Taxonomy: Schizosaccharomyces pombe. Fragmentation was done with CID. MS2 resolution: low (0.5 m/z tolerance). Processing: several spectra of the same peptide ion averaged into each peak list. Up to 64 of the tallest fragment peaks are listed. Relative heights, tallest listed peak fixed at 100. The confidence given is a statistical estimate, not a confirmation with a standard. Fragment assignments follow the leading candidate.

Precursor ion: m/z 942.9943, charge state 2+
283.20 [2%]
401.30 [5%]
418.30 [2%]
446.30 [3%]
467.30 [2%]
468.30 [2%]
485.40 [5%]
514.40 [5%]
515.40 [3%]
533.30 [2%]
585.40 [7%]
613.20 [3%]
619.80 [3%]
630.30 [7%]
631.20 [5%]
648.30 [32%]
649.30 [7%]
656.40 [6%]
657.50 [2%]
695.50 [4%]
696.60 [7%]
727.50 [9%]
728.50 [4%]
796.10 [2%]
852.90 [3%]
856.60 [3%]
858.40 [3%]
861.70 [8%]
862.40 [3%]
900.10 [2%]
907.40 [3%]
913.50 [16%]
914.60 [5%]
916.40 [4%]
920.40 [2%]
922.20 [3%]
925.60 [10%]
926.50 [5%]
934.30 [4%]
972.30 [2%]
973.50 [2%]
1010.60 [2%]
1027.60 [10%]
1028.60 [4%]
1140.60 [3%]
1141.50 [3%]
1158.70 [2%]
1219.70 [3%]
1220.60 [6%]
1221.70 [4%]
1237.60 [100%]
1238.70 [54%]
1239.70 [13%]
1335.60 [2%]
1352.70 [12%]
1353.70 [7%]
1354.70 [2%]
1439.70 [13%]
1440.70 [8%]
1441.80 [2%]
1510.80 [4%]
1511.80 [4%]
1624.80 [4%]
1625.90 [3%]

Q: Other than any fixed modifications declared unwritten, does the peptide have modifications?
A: No, none to report.

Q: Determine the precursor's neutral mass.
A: 1883.974 Da, calculated as (m/z − 1.00728) × 2.

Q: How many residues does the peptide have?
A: Length: 18 residues.

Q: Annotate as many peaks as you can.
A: [(401.30, "y3"), (418.30, "a4"), (446.30, "b4"), (514.40, "y4"), (533.30, "b5"), (585.40, "y5"), (630.30, "b6-H2O"), (648.30, "b6"), (649.30, "b6 13C"), (656.40, "y6"), (657.50, "y6 13C"), (727.50, "y7"), (728.50, "y7 13C"), (856.60, "y8"), (858.40, "b8"), (913.50, "y9"), (914.60, "y9 13C"), (972.30, "b9"), (1010.60, "y10-NH3"), (1027.60, "y10"), (1028.60, "y10 13C"), (1219.70, "y12-H2O"), (1220.60, "y12-NH3"), (1221.70, "y12-NH3 13C"), (1237.60, "y12"), (1238.70, "y12 13C"), (1352.70, "y13"), (1439.70, "y14"), (1440.70, "y14 13C"), (1510.80, "y15"), (1511.80, "y15 13C"), (1624.80, "y16"), (1625.90, "y16 13C")]

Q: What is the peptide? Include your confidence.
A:
1. YPNASDPLNGEAAALLLR (confidence 0.99)

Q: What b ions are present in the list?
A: b4, b5, b6, b8 and b9.

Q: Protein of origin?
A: Ubiquitin-conjugating enzyme E2 8 (ubc8, Q9P7R4), residues 113 to 130.

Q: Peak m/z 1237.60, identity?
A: For m/z 1237.60, the assignment is y12: the last 12 residues (PLNGEAAALLLR), charge 1+.

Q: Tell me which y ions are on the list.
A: y3, y4, y5, y6, y7, y8, y9, y10, y12, y13, y14, y15 and y16.